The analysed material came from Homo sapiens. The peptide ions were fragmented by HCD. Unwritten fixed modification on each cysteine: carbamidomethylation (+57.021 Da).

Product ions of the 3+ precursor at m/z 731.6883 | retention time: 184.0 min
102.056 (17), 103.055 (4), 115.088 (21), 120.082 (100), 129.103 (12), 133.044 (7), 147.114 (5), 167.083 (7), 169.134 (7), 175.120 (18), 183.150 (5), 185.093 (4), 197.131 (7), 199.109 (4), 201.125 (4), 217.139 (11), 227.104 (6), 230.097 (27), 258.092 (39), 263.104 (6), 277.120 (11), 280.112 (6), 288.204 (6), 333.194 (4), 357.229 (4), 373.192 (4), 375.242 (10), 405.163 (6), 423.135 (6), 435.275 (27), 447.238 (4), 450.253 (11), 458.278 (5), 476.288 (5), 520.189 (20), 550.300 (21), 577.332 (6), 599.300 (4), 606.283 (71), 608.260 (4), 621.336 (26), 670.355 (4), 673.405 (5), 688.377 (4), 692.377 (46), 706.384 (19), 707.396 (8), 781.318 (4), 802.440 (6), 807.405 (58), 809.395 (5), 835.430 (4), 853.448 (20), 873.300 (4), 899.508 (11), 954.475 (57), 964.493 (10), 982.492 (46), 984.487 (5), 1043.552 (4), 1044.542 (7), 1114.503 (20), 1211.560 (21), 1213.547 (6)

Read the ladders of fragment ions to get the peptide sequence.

The neutral mass calculated from the precursor m/z 731.6883 and charge 3+ is 2192.043 Da.

From the C-terminus, the y series, with water plus one proton (19.018) as its origin:
y1 175.120: +156.102 = R
y2 288.204: +113.084 = L/I
y3 435.275: +147.071 = F
y4 550.300: +115.025 = D
y5 621.336: +71.036 = A
y6 692.377: +71.041 = A
y7 807.405: +115.028 = D
y8 954.475: +147.070 = F
y9 1114.503: +160.028 = C(+57.02)
y10 1211.560: +97.057 = P
How far from the last y ion to MH+? 981.49 = an unassigned stretch

b ions in order from the N-terminus, measured from a proton (1.007):
b? 375.242: +374.235 = an unassigned stretch
b? 476.288: +101.046 = T
b? 577.332: +101.044 = T
b? 706.384: +129.052 = E
b? 853.448: +147.064 = F
b? 982.492: +129.044 = E

So far the sequence reads {374.235}TTEFEPCFDAADFLR, with masses in place of the unread parts. Each L may be isoleucine.

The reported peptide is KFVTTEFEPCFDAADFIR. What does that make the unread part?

KFV accounts for the 374.235 gap (calc. 374.232).
Whole peptide: calculated 2192.025 Da, measured 2192.043.

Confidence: very high
Annotation: imm(F) (120.082); y(10)^2+ (606.283); y(7) (807.405); y(8) (954.475); y(6) (692.377); b(8) (982.492); internal PC (258.092); internal PC-28 (230.097); y(3) (435.275); y(5) (621.336); y(10) (1211.560); y(4) (550.300); internal PCFD (520.189); b(7) (853.448); y(9) (1114.503); b(6) (706.384); y(1) (175.120); imm(E) (102.056); internal EF (277.120); b(8)-18 (964.493); b(3) (375.242); imm(C(cam)) (133.044); internal EP (227.104); internal FD (263.104); y(2) (288.204); b(5) (577.332); internal CFD (423.135); internal PCF (405.163); b(4) (476.288); b(4)-18 (458.278); b(6)-18 (688.377); internal VT (201.125); b(7)-18 (835.430); internal EP-28 (199.109); b(3)-18 (357.229)